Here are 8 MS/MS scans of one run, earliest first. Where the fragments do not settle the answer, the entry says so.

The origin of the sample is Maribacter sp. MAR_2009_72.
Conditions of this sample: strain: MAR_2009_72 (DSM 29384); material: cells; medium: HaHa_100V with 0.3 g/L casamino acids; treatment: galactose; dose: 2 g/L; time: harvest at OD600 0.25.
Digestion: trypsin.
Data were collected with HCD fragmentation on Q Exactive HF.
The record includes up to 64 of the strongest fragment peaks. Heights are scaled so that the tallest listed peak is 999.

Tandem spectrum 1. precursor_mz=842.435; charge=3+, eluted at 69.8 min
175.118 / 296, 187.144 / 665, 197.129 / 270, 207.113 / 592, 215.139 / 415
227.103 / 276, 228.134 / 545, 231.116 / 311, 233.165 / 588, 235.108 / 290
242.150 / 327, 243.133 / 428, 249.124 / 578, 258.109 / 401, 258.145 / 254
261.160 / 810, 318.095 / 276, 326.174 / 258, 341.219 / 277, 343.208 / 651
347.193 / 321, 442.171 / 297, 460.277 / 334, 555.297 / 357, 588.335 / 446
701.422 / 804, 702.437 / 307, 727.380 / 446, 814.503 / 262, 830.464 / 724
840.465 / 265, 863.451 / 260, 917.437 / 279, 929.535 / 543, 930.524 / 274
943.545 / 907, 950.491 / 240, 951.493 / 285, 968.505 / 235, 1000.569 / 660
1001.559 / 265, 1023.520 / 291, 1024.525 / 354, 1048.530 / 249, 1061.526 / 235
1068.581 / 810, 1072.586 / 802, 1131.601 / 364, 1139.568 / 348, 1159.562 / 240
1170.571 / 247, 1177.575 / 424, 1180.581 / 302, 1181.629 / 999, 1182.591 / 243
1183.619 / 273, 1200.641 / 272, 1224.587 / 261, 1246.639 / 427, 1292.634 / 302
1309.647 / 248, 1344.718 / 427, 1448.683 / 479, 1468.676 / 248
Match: EFNSISKELEFQELEIQLAEK at M+1
Certainty: 99%
Alternative assignments: none
Molecular formula: C113H178N26O39 | Bonds covered: 10 of 20 | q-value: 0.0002 | Residues the ladder does not order: E1-L9, A19-K21
Assigned peaks: 347.193 is y3+, 460.277 is y4+, 588.335 is y5+, 701.422 is y6+, 830.464 is y7+, 943.545 is y8+, 1072.586 is y9+, 1200.641 is y10+, 1048.530 is b9+, 1177.575 is b10+, 258.145 is y2-H2O+, 1183.619 is y10-NH3+, 917.437 is b8-H2O+, 1159.562 is b10-H2O+, 1180.581 is b20-H2O++, 249.124 is a2+

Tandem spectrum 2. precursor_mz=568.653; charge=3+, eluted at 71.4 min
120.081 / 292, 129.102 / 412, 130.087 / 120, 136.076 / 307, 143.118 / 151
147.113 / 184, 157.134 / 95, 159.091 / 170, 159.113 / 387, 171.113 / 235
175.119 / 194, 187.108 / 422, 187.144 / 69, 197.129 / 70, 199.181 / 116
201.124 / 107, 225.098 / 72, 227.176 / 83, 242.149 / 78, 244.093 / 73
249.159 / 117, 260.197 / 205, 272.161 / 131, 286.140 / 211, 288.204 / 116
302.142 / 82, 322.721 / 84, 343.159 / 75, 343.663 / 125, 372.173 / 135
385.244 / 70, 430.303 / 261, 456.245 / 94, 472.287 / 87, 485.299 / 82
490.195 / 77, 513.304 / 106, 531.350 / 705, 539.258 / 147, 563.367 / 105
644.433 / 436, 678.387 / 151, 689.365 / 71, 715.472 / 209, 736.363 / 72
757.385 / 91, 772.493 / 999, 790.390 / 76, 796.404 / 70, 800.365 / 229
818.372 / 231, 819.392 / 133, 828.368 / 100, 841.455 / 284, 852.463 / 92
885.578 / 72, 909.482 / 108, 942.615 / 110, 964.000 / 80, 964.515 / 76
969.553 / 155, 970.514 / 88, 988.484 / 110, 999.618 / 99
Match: IGADVM[+15.9949]TGGLGAITGLLK at M+1
Certainty: 99%
Alternative assignments: none
Molecular formula: C74H131N19O24S | Bonds covered: 13 of 17 | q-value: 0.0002 | Residues the ladder does not order: I1-G2, D4-V5, M6-T7
Assigned peaks: 147.113 is y1+, 260.197 is y2+, 187.144 is y3++, 430.303 is y4+, 531.350 is y5+, 644.433 is y6+, 322.721 is y6++, 715.472 is y7+, 772.493 is y8+, 885.578 is y9+, 999.618 is y11+, 171.113 is b2+, 242.149 is b3+, 456.245 is b5+, 818.372 is b9+, 988.484 is b11+, 129.102 is y1-H2O+, 130.087 is y1-NH3+, 800.365 is b9-H2O+, 143.118 is a2+, 199.181 is int LL-CO, 227.176 is int LL, 244.093 is int GAD, 272.161 is int ITG, 286.140 is int ADV, 343.159 is int GADV, 385.244 is int ITGL

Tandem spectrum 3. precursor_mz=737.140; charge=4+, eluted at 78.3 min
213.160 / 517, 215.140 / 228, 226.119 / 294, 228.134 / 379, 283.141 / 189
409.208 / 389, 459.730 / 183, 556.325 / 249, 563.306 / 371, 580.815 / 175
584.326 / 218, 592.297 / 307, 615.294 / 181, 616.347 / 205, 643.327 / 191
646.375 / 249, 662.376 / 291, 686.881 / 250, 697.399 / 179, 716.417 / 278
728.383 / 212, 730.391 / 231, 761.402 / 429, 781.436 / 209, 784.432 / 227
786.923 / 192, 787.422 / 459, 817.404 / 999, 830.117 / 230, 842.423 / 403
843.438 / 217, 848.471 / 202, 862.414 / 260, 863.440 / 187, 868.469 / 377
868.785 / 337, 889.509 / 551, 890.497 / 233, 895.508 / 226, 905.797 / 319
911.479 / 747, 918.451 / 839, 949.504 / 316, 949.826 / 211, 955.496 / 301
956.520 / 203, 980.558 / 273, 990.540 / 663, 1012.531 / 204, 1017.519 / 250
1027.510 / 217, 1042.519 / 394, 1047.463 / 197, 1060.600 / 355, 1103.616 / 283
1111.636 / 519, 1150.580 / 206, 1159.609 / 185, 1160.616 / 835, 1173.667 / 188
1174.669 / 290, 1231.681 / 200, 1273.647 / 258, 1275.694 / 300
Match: VLEDFDGRIDVLINN[+0.9840]AGITKDNLLMR
Certainty: 40%
Alternative assignments: VLEDFDGRIDVLIN[+0.9840]NAGITKDNLLMR (prob. 20%); VLEDFDGRIDVLINNAGITKDNLLMR at M+1 (prob. 10%); VLEDFDGR[+0.9840]IDVLINNAGITKDNLLMR (prob. 5%); another sequence or form (prob. 25%)
Assigned peaks for the first candidate: 646.375 is y5+, 761.402 is y6+, 889.509 is y7+, 990.540 is y8+, 1103.616 is y9+, 580.815 is y10++, 1231.681 is y11+, 616.347 is y11++, 787.422 is y14++, 781.436 is y21+++, 868.785 is y23+++, 949.504 is y25+++, 213.160 is b2+, 1150.580 is b21++, 1027.510 is b9-H2O+

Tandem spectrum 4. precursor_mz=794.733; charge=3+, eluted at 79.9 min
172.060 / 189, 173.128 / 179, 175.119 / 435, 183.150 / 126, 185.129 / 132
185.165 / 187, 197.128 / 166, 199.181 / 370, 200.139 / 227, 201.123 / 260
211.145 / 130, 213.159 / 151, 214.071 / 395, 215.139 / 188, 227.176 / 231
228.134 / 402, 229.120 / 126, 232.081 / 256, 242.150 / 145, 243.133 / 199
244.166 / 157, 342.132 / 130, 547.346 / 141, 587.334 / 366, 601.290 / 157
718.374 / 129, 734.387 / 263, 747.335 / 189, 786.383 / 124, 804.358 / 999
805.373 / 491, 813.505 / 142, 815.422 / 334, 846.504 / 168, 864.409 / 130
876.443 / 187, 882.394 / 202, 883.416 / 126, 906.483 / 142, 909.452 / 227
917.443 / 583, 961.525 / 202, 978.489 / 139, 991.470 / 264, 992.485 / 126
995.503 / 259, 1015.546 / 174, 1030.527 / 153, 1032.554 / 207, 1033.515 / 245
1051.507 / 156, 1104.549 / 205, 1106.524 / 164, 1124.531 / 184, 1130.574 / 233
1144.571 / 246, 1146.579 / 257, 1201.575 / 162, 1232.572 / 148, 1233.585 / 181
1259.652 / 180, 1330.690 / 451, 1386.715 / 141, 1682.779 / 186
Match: QSYFDAGLLEINLLGSNANGER at M+1
Certainty: 90%
Alternative assignments: none
Molecular formula: C103H161N29O36 | Bonds covered: 9 of 21 | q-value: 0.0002 | Residues the ladder does not order: Q1-L8, S16-E21
Assigned peaks: 175.119 is y1+, 747.335 is y7+, 804.358 is y8+, 917.443 is y9+, 1030.527 is y10+, 1144.571 is y11+, 1386.715 is y13+, 882.394 is b8+, 1124.531 is b10+, 1106.524 is b10-H2O+, 242.150 is int AGL

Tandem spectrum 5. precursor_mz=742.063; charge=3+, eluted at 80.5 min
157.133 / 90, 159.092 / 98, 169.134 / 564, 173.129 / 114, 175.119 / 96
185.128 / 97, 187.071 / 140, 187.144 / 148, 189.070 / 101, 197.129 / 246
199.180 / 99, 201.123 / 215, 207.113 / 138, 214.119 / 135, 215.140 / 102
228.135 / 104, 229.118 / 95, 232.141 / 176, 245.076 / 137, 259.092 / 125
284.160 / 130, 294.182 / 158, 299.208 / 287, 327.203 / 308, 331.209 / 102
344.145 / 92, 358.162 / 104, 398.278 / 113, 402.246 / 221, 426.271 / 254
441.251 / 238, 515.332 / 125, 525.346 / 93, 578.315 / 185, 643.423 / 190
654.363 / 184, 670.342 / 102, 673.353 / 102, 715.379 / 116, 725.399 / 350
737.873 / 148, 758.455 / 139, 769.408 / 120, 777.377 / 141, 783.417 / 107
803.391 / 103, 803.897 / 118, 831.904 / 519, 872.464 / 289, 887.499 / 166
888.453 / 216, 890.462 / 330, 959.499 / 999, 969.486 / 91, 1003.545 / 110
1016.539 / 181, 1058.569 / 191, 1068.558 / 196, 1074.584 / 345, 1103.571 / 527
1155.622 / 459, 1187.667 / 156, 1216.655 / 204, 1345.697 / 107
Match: VGGIVVDELGEPVSFANVFFK at M+1
Certainty: 99%
Alternative assignments: none
Molecular formula: C105H159N23O30 | Bonds covered: 13 of 20 | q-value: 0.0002 | Residues the ladder does not order: V1-G3, D7-E8, L9-E11, N17-V18, F20-K21
Assigned peaks: 294.182 is y2+, 441.251 is y3+, 654.363 is y5+, 725.399 is y6+, 872.464 is y7+, 959.499 is y8+, 1058.569 is y9+, 1155.622 is y10+, 578.315 is y10++, 214.119 is b3+, 327.203 is b4+, 426.271 is b5+, 525.346 is b6+, 769.408 is b8+, 1068.558 is b11+, 299.208 is a4+, 398.278 is a5+, 228.135 is int GGI, 284.160 is int PVS, 344.145 is int VDE, 358.162 is int DEL

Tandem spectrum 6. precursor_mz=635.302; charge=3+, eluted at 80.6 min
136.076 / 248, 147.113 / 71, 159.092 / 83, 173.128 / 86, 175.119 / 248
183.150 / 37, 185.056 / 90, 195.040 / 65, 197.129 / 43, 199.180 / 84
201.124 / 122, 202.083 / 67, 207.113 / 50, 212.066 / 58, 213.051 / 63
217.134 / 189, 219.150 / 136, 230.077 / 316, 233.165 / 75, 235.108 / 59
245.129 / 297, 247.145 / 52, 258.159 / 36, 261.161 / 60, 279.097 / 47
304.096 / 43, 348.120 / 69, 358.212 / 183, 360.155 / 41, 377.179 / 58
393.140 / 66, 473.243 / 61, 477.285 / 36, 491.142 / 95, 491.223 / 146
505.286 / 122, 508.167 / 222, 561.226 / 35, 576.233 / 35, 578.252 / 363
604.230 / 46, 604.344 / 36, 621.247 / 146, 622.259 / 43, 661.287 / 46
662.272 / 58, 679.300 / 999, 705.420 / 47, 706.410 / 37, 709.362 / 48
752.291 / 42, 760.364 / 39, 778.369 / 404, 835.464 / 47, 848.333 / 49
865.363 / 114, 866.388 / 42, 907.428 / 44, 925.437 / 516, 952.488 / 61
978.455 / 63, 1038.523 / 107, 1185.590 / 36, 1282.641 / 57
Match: DNYDIPFIFVTSNSDR at M+1
Certainty: 99%
Alternative assignments: none
Molecular formula: C85H123N21O29 | Bonds covered: 13 of 15 | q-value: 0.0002 | Residues the ladder does not order: D1-N2, S14-D15
Assigned peaks: 175.119 is y1+, 377.179 is y3+, 491.223 is y4+, 578.252 is y5+, 679.300 is y6+, 778.369 is y7+, 925.437 is y8+, 1038.523 is y9+, 1185.590 is y10+, 1282.641 is y11+, 230.077 is b2+, 393.140 is b3+, 508.167 is b4+, 621.247 is b5+, 978.455 is b8+, 360.155 is y3-NH3+, 561.226 is y5-NH3+, 661.287 is y6-H2O+, 662.272 is y6-NH3+, 760.364 is y7-H2O+, 907.428 is y8-H2O+, 212.066 is b2-H2O+, 213.051 is b2-NH3+, 491.142 is b4-NH3+, 604.230 is b5-NH3+, 202.083 is a2+, 173.128 is int VT-CO, 201.124 is int VT, 217.134 is int PF-CO, 219.150 is int FV-CO, 233.165 is int FI-CO, 245.129 is int PF, 247.145 is int FV, 261.161 is int FI, 279.097 is int YD, 358.212 is int IPF, 604.344 is int PFIFV, 136.076 is immonium Y

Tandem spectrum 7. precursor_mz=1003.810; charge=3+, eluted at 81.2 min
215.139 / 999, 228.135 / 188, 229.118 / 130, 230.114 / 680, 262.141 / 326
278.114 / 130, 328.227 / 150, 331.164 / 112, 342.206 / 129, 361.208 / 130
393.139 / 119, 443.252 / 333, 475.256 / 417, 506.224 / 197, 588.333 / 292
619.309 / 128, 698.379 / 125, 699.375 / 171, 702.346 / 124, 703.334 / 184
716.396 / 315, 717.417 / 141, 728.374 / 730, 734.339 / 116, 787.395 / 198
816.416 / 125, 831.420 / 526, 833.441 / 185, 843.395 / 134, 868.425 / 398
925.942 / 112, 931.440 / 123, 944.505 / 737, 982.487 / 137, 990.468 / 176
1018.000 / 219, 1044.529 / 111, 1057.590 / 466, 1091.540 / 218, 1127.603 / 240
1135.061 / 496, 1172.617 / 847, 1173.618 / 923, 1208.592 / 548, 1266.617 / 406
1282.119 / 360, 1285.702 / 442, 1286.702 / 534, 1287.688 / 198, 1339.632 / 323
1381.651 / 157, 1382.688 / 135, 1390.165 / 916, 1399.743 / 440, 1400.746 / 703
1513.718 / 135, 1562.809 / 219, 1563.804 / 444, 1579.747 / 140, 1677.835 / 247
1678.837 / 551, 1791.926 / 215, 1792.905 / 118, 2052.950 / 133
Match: TQTDFFSFALDRPTDYLFDYGYLGR at M+1
Certainty: 99%
Alternative assignments: none
Molecular formula: C141H194N32O42 | Bonds covered: 16 of 24 | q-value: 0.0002 | Residues the ladder does not order: T1-Q2, P13-T14, Y16-L17, Y20-R25
Assigned peaks: 728.374 is y6+, 843.395 is y7+, 990.468 is y8+, 1266.617 is y10+, 1381.651 is y11+, 1579.747 is y13+, 868.425 is y14++, 925.942 is y15++, 982.487 is y16++, 1018.000 is y17++, 1091.540 is y18++, 1135.061 is y19++, 1208.592 is y20++, 1282.119 is y21++, 1339.632 is y22++, 1390.165 is y23++, 230.114 is b2+, 331.164 is b3+

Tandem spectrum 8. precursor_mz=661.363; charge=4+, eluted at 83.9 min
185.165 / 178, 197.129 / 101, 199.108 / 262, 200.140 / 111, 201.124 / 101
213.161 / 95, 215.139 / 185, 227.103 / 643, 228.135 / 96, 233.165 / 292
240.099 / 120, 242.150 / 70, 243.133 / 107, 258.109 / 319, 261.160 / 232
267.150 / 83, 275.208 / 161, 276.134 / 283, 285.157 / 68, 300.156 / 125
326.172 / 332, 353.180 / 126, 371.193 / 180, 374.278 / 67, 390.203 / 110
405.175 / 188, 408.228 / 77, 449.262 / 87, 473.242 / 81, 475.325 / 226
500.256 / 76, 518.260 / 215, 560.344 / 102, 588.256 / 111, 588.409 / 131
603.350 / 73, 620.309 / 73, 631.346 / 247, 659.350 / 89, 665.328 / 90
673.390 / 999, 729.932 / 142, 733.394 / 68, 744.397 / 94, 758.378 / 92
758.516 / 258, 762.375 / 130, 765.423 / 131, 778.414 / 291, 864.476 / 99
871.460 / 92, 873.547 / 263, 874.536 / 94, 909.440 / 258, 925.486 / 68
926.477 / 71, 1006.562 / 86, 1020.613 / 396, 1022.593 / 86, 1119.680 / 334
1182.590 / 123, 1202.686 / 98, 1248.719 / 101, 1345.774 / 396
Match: FLEQLFFQEIPEVFDGLITVKK at M+2
Certainty: 98%
Alternative assignments: none
Molecular formula: C128H194N26O34 | Bonds covered: 17 of 21 | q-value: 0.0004 | Residues the ladder does not order: F1-L2, Q8-E9, G16-L17
Assigned peaks: 275.208 is y2+, 374.278 is y3+, 475.325 is y4+, 588.409 is y5+, 758.516 is y7+, 873.547 is y8+, 1020.613 is y9+, 1119.680 is y10+, 560.344 is y10++, 1248.719 is y11+, 1345.774 is y12+, 673.390 is y12++, 449.262 is y12+++, 729.932 is y13++, 261.160 is b2+, 390.203 is b3+, 518.260 is b4+, 631.346 is b5+, 778.414 is b6+, 925.486 is b7+, 1182.590 is b9+, 500.256 is b4-H2O+, 233.165 is a2+, 603.350 is a5+, 197.129 is int IT-H2O, 199.108 is int PE-CO, 201.124 is int TV, 215.139 is int IT, 227.103 is int PE, 240.099 is int EQ-H2O, 242.150 is int QL, 243.133 is int LE, 258.109 is int EQ, 276.134 is int FQ, 326.172 is int PEV, 353.180 is int LEQ-H2O, 371.193 is int LEQ, 405.175 is int FQE, 408.228 is int LFF, 473.242 is int PEVF